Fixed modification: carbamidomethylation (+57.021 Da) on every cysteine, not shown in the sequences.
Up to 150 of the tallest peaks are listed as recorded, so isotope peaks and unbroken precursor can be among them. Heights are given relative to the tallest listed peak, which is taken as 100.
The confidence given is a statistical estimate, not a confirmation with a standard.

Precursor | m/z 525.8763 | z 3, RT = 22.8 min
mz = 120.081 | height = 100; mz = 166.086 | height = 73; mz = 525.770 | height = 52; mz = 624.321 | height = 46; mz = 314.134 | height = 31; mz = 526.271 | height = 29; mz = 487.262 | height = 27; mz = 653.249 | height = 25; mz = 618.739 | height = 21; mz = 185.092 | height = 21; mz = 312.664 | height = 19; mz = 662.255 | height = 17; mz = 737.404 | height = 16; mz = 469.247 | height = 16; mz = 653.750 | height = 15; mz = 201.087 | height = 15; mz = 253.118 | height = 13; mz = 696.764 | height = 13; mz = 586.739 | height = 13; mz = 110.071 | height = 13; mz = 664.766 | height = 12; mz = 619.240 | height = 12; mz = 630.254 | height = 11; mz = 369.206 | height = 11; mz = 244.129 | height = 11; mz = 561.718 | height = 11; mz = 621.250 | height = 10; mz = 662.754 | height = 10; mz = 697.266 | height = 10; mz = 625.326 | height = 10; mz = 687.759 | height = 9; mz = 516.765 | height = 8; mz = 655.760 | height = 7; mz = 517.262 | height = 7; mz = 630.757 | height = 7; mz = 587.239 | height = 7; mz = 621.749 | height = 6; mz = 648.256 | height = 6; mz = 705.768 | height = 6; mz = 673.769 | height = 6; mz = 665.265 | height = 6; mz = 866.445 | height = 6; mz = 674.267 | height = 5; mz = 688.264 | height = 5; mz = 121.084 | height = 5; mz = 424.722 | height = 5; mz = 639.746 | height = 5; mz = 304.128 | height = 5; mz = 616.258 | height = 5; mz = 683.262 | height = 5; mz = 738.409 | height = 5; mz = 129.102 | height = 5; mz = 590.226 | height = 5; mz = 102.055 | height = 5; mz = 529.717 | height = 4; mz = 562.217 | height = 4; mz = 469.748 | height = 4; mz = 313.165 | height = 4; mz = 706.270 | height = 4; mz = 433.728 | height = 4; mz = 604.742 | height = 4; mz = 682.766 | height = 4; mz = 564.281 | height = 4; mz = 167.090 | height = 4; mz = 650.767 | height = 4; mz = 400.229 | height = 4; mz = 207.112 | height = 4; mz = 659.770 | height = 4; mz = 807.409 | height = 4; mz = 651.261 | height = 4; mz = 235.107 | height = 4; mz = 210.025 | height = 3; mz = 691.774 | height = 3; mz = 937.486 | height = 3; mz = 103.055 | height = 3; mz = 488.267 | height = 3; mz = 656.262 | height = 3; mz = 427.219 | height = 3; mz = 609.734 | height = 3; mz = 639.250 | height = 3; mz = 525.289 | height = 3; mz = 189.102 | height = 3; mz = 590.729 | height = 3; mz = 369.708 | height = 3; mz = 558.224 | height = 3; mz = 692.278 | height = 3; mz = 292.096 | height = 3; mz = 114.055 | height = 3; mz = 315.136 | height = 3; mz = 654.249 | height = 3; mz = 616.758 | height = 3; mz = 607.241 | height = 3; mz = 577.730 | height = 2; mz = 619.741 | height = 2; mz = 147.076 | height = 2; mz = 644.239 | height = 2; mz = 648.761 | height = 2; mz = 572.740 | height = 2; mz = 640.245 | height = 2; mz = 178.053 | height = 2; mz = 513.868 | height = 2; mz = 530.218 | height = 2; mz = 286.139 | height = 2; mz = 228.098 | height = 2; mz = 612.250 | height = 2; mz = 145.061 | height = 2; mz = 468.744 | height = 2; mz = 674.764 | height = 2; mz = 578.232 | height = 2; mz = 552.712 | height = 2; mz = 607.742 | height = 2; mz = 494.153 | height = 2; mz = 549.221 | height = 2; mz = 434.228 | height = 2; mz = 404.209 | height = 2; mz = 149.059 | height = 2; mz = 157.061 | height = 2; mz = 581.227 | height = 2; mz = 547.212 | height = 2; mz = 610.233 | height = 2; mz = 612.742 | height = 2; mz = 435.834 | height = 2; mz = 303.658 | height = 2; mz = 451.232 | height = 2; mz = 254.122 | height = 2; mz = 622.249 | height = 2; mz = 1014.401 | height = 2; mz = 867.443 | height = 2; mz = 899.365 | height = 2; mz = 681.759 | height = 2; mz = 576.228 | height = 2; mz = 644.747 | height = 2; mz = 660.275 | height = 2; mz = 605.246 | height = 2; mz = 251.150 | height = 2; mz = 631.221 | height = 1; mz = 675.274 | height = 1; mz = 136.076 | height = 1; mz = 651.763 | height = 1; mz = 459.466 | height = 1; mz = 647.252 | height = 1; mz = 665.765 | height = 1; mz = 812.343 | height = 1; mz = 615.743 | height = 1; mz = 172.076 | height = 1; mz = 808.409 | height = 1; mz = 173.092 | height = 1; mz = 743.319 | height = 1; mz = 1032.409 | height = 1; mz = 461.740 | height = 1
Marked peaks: 166.086: y1 +F | 253.118: y2 +S | 145.061: b2 +SG | 292.096: b3 +M[+15.9949] | 494.153: b5 +SD | 631.221: b6 +H | 561.718: b10(2+) | 590.226: b11(2+) +G | 618.739: b12(2+) +G | 662.255: b13(2+) +S | 705.768: b14(2+) +S | 235.107: y2-H2O | 228.098: b3-CH4SO | 552.712: b10-H2O(2+) | 581.227: b11-H2O(2+) | 609.734: b12-H2O(2+) | 653.249: b13-H2O(2+) | 696.764: b14-H2O(2+) | 110.071: immonium H | 120.081: immonium F | 136.076: immonium Y | 121.084: immonium F 13C | 167.090: y1 13C | 254.122: y2 13C | 562.217: b10(2+) 13C | 590.729: b11(2+) 13C | 610.233: b12-H2O(2+) 13C | 619.240: b12(2+) 13C | 619.741: b12(2+) 13C2 | 653.750: b13-H2O(2+) 13C | 654.249: b13-H2O(2+) 13C2 | 662.754: b13(2+) 13C | 697.266: b14-H2O(2+) 13C | 706.270: b14(2+) 13C
ID: SGM[+15.9949]SDHRYGDGGSSF [0.99]
PTMs: oxidation on M3 | Formula: C63H90N20O26S | Monoisotopic mass: 1574.6056 Da | Mass error: +0.9 ppm | Intensity explained: 37% | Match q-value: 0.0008 | Source protein: Heterogeneous nuclear ribonucleoprotein H2 (HNRNPH2, P55795) | Residues the ladder does not order: S1-G2, S4-D5, R7-D10

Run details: Taxonomy: Homo sapiens. Recorded for this sample: material: prefrontal cortex, sarkosyl-insoluble filament extract; clinical group: FTLD-TDP type C; extract: sarkosyl-insoluble, chymotrypsin digest; fraction: 1. Enzyme: chymotrypsin. Precursors were fragmented using HCD; instrument: Q Exactive Plus.